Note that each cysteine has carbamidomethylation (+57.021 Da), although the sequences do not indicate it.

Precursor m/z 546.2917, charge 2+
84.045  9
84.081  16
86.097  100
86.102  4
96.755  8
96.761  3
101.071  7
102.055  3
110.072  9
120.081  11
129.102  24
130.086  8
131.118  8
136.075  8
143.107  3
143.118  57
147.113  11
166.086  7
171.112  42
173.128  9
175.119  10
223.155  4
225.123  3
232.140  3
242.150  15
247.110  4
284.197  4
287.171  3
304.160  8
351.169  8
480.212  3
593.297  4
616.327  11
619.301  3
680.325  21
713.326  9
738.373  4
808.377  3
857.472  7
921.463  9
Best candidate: AVLQSLEGM(ox)K
Reliability: very high, 99%
Modified residues: oxidation on M9; Mass error: -0.4 ppm; Matched intensity: 76%; Bond coverage: 7 of 9; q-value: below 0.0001; Source protein: 40S ribosomal protein S19 (TRIADDRAFT_38108, B3S4T5); Neutral mass: 1090.569 Da
Annotated peaks: 147.113 y1, 351.169 y3, 480.212 y4, 593.297 y5, 680.325 y6, 808.377 y7, 921.463 y8, 171.112 b2, 284.197 b3, 129.102 y1-H2O, 130.086 y1-NH3, 287.171 y3-CH4SO, 616.327 y6-CH4SO, 857.472 y8-CH4SO, 143.118 a2, 242.150 internal LQ, 84.045 immonium E-H2O, 84.081 immonium K-NH3, 86.097 immonium L/I, 101.071 immonium Q, 102.055 immonium E

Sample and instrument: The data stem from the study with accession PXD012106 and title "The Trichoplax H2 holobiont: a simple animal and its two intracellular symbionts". Derived from Trichoplax sp. H2. Sample conditions: material: whole animals. The proteins had been digested by trypsin. Fragmentation was carried out by HCD, with Q Exactive as the instrument.